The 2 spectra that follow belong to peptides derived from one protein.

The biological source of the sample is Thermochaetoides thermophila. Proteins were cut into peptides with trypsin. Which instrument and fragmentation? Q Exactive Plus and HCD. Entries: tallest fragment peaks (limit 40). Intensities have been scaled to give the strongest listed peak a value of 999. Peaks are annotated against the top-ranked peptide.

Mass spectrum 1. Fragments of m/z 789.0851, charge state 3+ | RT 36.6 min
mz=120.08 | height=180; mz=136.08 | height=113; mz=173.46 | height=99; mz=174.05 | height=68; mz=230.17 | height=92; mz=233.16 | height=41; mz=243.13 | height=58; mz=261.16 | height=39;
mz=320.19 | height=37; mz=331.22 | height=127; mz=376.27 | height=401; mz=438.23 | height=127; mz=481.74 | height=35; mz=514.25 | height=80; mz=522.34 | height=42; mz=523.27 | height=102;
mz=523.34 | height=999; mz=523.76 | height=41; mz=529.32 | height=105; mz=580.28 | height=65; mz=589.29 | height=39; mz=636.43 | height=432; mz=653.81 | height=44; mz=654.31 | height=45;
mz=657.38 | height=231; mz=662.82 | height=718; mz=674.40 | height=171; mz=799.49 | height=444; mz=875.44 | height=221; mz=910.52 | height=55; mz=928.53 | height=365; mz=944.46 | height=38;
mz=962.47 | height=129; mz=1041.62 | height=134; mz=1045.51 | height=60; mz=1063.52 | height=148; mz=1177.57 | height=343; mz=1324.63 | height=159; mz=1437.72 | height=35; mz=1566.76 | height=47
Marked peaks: 376.27 = y(1) +K(tmt), 523.34 = y(2) +F, 636.43 = y(3) +L, 799.49 = y(4) +Y, 928.53 = y(5) +E, 1041.62 = y(6) +L, 331.22 = b(1) +(tmt)-T, 529.32 = b(3) +PT, 657.38 = b(4) +Q, 875.44 = b(5) +W(diox), 962.47 = b(6) +S, 1063.52 = b(7) +T, 1177.57 = b(8) +N, 1324.63 = b(9) +F, 1437.72 = b(10) +L, 1566.76 = b(11) +E, 910.52 = y(5)-H2O, 944.46 = b(6)-H2O, 1045.51 = b(7)-H2O, 233.16 = internal FL-CO, 243.13 = internal LE, 261.16 = internal FL, 120.08 = Imm-F, 136.08 = Imm-Y, 230.17 = whole tag
Putative IDs:
#1 (tmt)-TPTQW(diox)STNFLEYLFK(tmt) (confidence 0.90)

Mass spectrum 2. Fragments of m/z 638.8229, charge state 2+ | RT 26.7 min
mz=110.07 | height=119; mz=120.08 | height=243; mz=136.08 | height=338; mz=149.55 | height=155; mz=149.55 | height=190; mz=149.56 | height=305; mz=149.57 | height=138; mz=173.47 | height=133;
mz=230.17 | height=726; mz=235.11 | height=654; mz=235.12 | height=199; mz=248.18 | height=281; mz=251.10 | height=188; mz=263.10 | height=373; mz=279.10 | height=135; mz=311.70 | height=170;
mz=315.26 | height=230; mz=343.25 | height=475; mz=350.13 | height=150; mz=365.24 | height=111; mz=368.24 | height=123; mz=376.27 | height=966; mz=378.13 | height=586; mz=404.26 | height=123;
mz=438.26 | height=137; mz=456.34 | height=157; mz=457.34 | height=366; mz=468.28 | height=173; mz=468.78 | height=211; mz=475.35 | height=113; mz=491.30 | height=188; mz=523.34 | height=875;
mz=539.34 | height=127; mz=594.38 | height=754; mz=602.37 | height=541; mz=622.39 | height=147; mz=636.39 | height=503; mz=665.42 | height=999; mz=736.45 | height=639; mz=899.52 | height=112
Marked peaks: 376.27 = y(1) +K(tmt), 523.34 = y(2) +F, 594.38 = y(3) +A, 665.42 = y(4) +A, 736.45 = y(5) +A, 899.52 = y(6) +Y, 263.10 = b(2) +DF, 378.13 = b(3) +D, 235.11 = a(2), 350.13 = a(3), 251.10 = internal DY-CO, 279.10 = internal DY, 120.08 = Imm-F, 136.08 = Imm-Y, 230.17 = whole tag
Putative IDs:
#1 DFDYAAAFK(tmt) (confidence 0.99)

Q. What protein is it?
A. Catalase-peroxidase (katG, G0SFS6, Chaetomium thermophilum).

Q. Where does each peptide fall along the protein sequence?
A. DFDYAAAFK (44-52), TPTQWSTNFLEYLFK (313-327).

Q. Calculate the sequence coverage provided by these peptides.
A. Coverage by residue: 24 of 723 (3%).